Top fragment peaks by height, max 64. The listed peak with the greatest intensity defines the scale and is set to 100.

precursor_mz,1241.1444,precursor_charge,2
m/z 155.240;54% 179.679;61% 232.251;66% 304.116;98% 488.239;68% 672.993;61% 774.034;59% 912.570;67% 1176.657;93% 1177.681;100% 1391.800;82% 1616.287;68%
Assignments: {"1176.657": "y11", "304.116": "b3", "488.239": "b5"}
ID: TSDIAGDGTTTATILAQAIFTEGVK (low, 60%)
Measured neutral mass: 2480.274 Da

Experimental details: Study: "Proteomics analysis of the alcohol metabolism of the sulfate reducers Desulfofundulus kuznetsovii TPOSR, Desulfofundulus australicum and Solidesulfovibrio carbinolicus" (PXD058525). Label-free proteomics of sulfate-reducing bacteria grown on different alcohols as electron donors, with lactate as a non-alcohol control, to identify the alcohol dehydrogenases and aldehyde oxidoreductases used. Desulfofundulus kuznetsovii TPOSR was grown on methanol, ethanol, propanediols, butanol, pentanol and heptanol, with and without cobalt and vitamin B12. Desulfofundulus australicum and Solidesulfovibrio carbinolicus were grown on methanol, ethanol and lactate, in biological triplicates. The sample: material: cells; genotype: wild type; treatment: electron donor: ethanol; dose: 20 mM; medium: sulfate basal medium with cobalt and vitamin B12; time: mid-exponential phase. Digest: trypsin. Fragmentation: HCD; instrument: Orbitrap Exploris 480.